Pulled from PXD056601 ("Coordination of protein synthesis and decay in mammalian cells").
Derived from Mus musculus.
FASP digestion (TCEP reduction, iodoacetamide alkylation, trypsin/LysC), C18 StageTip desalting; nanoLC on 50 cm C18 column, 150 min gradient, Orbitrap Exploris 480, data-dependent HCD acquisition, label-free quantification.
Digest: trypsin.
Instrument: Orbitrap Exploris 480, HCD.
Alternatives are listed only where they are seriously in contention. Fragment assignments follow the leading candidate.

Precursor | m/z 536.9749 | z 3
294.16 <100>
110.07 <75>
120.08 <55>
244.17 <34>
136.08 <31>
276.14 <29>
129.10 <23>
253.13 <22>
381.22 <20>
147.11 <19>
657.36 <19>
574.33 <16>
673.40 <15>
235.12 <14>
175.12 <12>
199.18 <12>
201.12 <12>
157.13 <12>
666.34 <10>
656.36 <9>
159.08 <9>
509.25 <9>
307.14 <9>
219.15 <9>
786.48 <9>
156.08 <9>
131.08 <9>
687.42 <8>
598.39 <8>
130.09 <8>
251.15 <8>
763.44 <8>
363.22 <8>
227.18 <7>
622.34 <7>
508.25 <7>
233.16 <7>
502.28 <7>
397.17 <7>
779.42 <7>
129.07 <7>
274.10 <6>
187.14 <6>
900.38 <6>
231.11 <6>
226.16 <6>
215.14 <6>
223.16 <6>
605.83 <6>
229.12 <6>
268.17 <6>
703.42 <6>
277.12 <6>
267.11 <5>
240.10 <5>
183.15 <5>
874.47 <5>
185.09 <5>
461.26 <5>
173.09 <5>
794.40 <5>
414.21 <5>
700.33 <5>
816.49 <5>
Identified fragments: 175.12 [y1], 574.33 [y6], 673.40 [y7], 786.48 [y8], 605.83 [y12++], 173.09 [b2], 268.17 [b3-H2O], 110.07 [H immonium]
Proposed peptide: ATLLSAEHIVIATGGR (probable)
Modified residues: none
Elemental formula: C70H121N21O22
Precursor error: +2.1 ppm
Bond coverage: 6 of 15
Stretches of unproven order: A1-T2, S5-H8, I11-G15